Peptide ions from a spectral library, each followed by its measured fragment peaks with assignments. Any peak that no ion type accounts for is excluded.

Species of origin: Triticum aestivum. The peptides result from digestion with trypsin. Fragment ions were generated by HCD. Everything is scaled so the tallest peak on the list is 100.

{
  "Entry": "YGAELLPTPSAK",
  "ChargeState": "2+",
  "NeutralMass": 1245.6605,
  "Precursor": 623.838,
  "peakList": [[129.066,10,"internal GA"],[129.103,93,"y1-H2O+"],[130.087,30,"y1-NH3+"],[136.076,100,"imm Y"],[147.113,48,"y1+"],[173.092,47,"internal AE-CO"],[193.098,9,"a2+"],[201.088,38,"internal AE"],[201.123,9,"y2-NH3+"],[218.151,8,"y2+"],[221.093,52,"b2+"],[243.134,9,"internal EL"],[256.132,8,"internal PSA"],[258.108,16,"internal GAE"],[274.118,20,"b3-H2O+"],[287.174,8,"y3-H2O+"],[292.130,22,"b3+"],[314.173,14,"internal AEL"],[371.192,13,"internal GAEL"],[384.229,8,"y4-H2O+"],[402.236,72,"y4+"],[421.172,13,"b4+"],[503.283,10,"y5+"],[582.327,15,"y6-H2O+"],[600.337,77,"y6+"],[713.424,32,"y7+"],[826.507,20,"y8+"],[955.558,10,"y9+"],[1083.610,11,"y11+"]]
}
Reliability: very high

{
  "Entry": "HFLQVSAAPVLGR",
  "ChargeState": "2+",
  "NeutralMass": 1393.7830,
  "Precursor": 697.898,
  "peakList": [[110.072,100,"imm H"],[112.087,3,"imm R-NH3"],[120.081,17,"imm F"],[158.093,4,"y1-NH3+"],[169.135,3,"internal PV-CO"],[175.119,16,"y1+"],[197.129,4,"internal PV"],[232.141,4,"y2+"],[233.165,5,"internal FL-CO"],[242.150,4,"internal LQ"],[257.140,69,"a2+"],[261.161,3,"internal FL"],[285.135,86,"b2+"],[310.213,2,"internal PVL"],[328.200,3,"y3-NH3+"],[345.226,3,"y3+"],[380.209,44,"b3-H2O+"],[389.221,5,"internal FLQ"],[398.219,13,"b3+"],[498.286,3,"a4+"],[524.320,8,"y5-NH3+"],[526.278,14,"b4+"],[541.348,13,"y5+"],[597.356,3,"a5+"],[612.384,10,"y6+"],[625.352,6,"b5+"],[683.423,14,"y7+"],[688.897,5,"p-H2O++"],[770.454,55,"y8+"],[854.453,5,"b8+"],[869.523,39,"y9+"],[979.575,4,"y10-H2O+"],[997.581,47,"y10+"],[1110.665,92,"y11+"],[1257.734,30,"y12+"]]
}
Reliability: very high

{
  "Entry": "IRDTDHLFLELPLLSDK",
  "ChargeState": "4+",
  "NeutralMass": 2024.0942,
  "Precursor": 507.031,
  "peakList": [[110.072,53,"imm H"],[120.081,100,"imm F"],[129.103,66,"y1-H2O+"],[130.087,48,"y1-NH3+"],[147.114,55,"y1+"],[336.703,42,"y6++"],[349.173,41,"y3+"],[369.684,76,"b6++"],[426.223,97,"b7++"],[462.259,68,"y4+"],[499.759,88,"b8++"],[556.306,34,"b9++"],[575.344,43,"y5+"],[601.296,23,"b5+"],[620.822,68,"b10++"],[672.398,28,"y6+"],[738.357,57,"b6+"]]
}
Reliability: very high

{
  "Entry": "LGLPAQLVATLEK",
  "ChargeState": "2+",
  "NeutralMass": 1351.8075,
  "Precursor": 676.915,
  "peakList": [[129.103,15,"y1-H2O+"],[130.087,17,"y1-NH3+"],[141.103,60,"internal PA-CO"],[143.119,14,"a2+"],[147.113,27,"y1+"],[169.098,68,"internal PA"],[171.113,44,"b2+"],[183.151,15,"internal LP-CO"],[200.103,7,"internal AQ"],[211.145,20,"internal LP"],[258.146,16,"y2-H2O+"],[268.167,15,"internal GLP"],[276.156,20,"y2+"],[284.198,12,"b3+"],[297.156,91,"internal PAQ"],[313.190,7,"internal AQL"],[339.203,7,"internal GLPA"],[389.240,16,"y3+"],[410.241,54,"internal LPAQ"],[442.271,10,"y8-H2O++"],[490.289,29,"y4+"],[509.308,28,"internal PAQLV"],[526.804,9,"y10-NH3++"],[527.310,11,"y10-NH3++ isotope"],[535.318,90,"y10++"],[561.325,68,"y5+"],[563.325,8,"b6-NH3+"],[580.348,23,"b6+"],[660.394,71,"y6+"],[773.479,70,"y7+"],[883.523,6,"y8-H2O+"],[884.511,25,"y8-NH3+"],[901.536,65,"y8+"],[972.574,80,"y9+"],[1051.624,6,"y10-H2O+"],[1069.628,100,"y10+"],[1239.724,8,"y12+"]]
}
Reliability: high

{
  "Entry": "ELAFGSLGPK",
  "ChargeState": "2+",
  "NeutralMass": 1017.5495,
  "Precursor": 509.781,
  "peakList": [[120.081,100,"imm F"],[127.050,3,"internal GS-H2O"],[127.087,4,"internal GP-CO"],[129.103,24,"y1-H2O+"],[130.086,13,"y1-NH3+"],[143.119,6,"internal LG-CO"],[145.061,4,"internal GS"],[147.113,20,"y1+"],[155.082,5,"internal GP"],[157.134,8,"internal LA-CO"],[171.114,4,"internal LG"],[183.114,5,"internal SL-H2O"],[185.129,4,"internal LA"],[191.118,16,"internal AF-CO"],[201.124,10,"internal SL"],[215.140,82,"a2+"],[219.114,5,"internal AF"],[225.124,11,"b2-H2O+"],[226.156,6,"y2-H2O+"],[243.135,24,"b2+"],[244.166,26,"y2+"],[268.167,4,"internal LGP"],[296.162,5,"b3-H2O+"],[301.187,38,"y3+"],[314.172,3,"b3+"],[315.168,3,"internal GSLG"],[353.203,8,"y7++"],[414.273,15,"y4+"],[501.303,11,"y5+"],[540.312,5,"y6-H2O+"],[558.326,84,"y6+"],[705.394,54,"y7+"],[758.429,3,"y8-H2O+"],[776.432,57,"y8+"]]
}
Reliability: very high